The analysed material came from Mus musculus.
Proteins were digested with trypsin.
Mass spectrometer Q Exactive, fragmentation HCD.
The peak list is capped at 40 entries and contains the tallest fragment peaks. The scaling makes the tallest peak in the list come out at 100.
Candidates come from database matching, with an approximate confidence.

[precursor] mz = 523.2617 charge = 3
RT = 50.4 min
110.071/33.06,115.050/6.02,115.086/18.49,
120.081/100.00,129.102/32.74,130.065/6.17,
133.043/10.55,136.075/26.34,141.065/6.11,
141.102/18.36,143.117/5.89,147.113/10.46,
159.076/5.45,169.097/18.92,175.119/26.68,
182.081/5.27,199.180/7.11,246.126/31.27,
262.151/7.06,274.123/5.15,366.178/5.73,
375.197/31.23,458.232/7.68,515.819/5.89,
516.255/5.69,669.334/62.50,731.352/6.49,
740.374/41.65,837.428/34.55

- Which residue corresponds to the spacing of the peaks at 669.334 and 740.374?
  It works out to 71.040, which fits alanine (A) (residue mass 71.037).

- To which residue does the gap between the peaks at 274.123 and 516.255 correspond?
  Gap of 242.132 observed, consistent with residue mass 242.138 for lysine (K) with a diglycine remnant of ubiquitin.

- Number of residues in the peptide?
  A total of 12 residues.

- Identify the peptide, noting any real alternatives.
  C[Carbamidomethyl]LK[GG]NTPAFFAER (0.99)

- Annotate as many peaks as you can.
  120.081,immonium F
669.334,y5+
740.374,y6+
837.428,y7+
246.126,a2+
375.197,y3+
175.119,y1+
169.097,internal-PA
141.102,internal-PA-CO
133.043,a1+
458.232,internal-K[GG]NT
731.352,b5+
366.178,b5++
516.255,b3+
274.123,b2+

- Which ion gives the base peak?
  Peak at m/z 120.081, assigned immonium F: the immonium ion of phenylalanine.